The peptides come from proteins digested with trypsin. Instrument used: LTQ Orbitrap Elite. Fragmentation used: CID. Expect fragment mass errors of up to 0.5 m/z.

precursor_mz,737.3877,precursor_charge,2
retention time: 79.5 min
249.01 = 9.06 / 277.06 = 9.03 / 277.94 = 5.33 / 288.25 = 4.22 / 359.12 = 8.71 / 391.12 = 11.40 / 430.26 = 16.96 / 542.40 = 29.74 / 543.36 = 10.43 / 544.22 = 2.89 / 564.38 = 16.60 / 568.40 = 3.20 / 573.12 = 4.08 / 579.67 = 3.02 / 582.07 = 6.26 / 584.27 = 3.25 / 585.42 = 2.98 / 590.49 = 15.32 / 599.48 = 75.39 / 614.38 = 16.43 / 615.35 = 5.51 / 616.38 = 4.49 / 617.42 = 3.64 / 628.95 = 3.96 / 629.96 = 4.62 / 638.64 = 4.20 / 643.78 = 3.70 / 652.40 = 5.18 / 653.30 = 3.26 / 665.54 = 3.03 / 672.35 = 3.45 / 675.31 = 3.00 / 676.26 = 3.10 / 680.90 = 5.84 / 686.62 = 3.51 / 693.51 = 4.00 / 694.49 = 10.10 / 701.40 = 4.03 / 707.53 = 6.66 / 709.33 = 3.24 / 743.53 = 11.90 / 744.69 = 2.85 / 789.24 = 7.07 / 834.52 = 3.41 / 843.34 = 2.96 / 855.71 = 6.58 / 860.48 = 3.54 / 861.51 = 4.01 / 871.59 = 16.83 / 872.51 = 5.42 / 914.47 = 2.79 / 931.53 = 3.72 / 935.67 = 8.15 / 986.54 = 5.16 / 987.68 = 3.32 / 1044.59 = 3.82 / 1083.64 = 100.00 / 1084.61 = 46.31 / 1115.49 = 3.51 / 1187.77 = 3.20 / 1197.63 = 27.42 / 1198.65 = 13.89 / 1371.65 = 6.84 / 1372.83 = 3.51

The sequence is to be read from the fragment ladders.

The precursor, m/z 737.3877 with charge state 2+, has neutral mass 1472.761 Da.

y fragments, read from the C-terminus, starting with one water and one proton (19.018):
y2 288.25: +269.23 = perhaps L/I + R (order unknown)
y3 359.12: +70.87 = A
y4 430.26: +71.14 = A
y6 614.38: +184.12 = perhaps A + L/I, or P + S (order unknown)
y7 743.53: +129.15 = E
y8 871.59: +128.06 = K/Q
y9 986.54: +114.95 = D
y10 1083.64: +97.10 = P
y11 1197.63: +113.99 = N
The whole peptide (MH+) lies 276.14 above the last y ion, matching perhaps E + F, or E + M(+15.99), or L/I + Y (order unknown)

From a start of one proton (1.007), the b ions read from the N-terminal end:
b2 277.06: +276.05 = perhaps E + F, or E + M(+15.99), or L/I + Y (order unknown)
b3 391.12: +114.06 = N
b(n) 860.48: +469.36 = a gap (residues unknown)
b(n) 931.53: +71.05 = A
b(n) 1044.59: +113.06 = L/I
b(n) 1115.49: +70.90 = A
From the final b ion to the whole peptide (MH+ minus water): 340.27 = a gap (residues unknown)

Result: (276.05 Da)NPD(K/Q)EALAA(269.23 Da), incomplete where a mass is shown. Leu and Ile weigh the same, so both are written L.

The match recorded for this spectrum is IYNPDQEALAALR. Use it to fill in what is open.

276.05 = IY (calculated 276.147)
269.23 = LR (calculated 269.185)
Its calculated mass is 1472.762 Da, and the precursor gives 1472.761.

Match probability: 99%
Fragment annotation: 249.01 a2; 277.06 b2; 288.25 y2; 359.12 y3; 391.12 b3; 430.26 y4; 542.40 y10++; 590.49 y11-H2O++; 599.48 y11++; 614.38 y6; 615.35 y6 isotope; 680.90 y12++; 743.53 y7; 744.69 y7 isotope; 843.34 b7-NH3; 860.48 b7; 871.59 y8; 872.51 y8 isotope; 914.47 b8-NH3; 931.53 b8; 986.54 y9; 987.68 y9 isotope; 1044.59 b9; 1083.64 y10; 1084.61 y10 isotope; 1115.49 b10; 1197.63 y11; 1198.65 y11 isotope